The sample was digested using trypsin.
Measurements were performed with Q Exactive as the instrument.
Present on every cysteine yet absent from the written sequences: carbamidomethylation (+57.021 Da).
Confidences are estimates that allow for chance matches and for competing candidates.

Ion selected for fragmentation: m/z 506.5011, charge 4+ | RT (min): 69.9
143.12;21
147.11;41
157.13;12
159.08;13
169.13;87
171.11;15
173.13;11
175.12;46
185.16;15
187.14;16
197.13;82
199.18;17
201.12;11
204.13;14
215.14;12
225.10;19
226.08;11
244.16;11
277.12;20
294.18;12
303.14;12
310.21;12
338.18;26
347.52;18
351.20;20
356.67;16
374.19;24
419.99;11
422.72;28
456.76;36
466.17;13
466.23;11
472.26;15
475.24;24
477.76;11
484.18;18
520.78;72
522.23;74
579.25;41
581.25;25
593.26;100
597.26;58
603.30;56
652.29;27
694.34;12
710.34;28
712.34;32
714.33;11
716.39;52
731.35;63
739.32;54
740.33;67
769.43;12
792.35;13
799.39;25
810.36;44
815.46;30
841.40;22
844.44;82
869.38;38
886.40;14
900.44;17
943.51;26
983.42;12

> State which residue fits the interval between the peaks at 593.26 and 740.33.
The residue matching the gap of 147.07 is phenylalanine (F), residue mass 147.07.

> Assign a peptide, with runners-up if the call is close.
YRSDAFENPVIQQHYR
Confidence: very high, 99%

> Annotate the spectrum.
[(175.12, "y1"), (338.18, "y2"), (475.24, "y3"), (603.30, "y4"), (731.35, "y5"), (844.44, "y6"), (422.72, "y6^2+"), (943.51, "y7"), (472.26, "y7^2+"), (520.78, "y8^2+"), (347.52, "y8^3+"), (522.23, "b4"), (593.26, "b5"), (740.33, "b6"), (869.38, "b7"), (983.42, "b8"), (714.33, "y5-17"), (303.14, "b2-17"), (712.34, "a6"), (169.13, "int(PV-28)"), (197.13, "int(PV)"), (277.12, "int(FE)"), (310.21, "int(PVI)")]

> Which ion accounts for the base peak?
The signal at m/z 593.26 corresponds to b5, namely the first 5 residues (YRSDA), charge 1+.

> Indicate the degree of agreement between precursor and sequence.
With a calculated m/z of 506.5000, the error comes to +2.2 ppm.

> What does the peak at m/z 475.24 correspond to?
The signal at m/z 475.24 corresponds to y3, namely the last 3 residues (HYR), charge 1+.

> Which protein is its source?
DNA helicase (XRCC6, A0A671TZJ6), residues 419 to 434.